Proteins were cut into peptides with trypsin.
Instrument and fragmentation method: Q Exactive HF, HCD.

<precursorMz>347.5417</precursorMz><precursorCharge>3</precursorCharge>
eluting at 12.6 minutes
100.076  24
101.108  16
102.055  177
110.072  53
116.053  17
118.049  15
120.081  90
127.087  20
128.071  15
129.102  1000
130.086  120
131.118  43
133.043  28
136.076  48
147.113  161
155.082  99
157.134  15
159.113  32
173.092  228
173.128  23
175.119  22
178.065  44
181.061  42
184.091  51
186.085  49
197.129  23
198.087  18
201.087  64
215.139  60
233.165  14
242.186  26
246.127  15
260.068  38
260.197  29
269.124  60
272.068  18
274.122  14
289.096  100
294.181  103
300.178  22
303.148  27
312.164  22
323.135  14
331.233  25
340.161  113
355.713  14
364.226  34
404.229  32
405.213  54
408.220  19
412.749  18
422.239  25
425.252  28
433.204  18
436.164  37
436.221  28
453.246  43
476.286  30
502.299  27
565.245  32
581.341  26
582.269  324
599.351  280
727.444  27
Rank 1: AEIKPGNALK (very high, 99%)
Modified residues: none; Calculated mass: 1039.6026 Da; Precursor mass error: +0.6 ppm; Backbone bonds with an ion: 7 of 9; Observed mass: 1039.603 Da
Ions assigned: 101.108 imm K; 102.055 imm E; 129.102 y1-H2O+; 130.086 y1-NH3+; 147.113 y1+; 173.092 a2+; 201.087 b2+; 242.186 y2-H2O+; 260.197 y2+; 269.124 internal-PGN; 300.178 y6++; 331.233 y3+; 340.161 internal-PGNA; 355.713 y7-NH3++; 364.226 y7++; 453.246 internal-PGNAL; 476.286 y9-H2O++; 502.299 y5+; 599.351 y6+; 727.444 y7+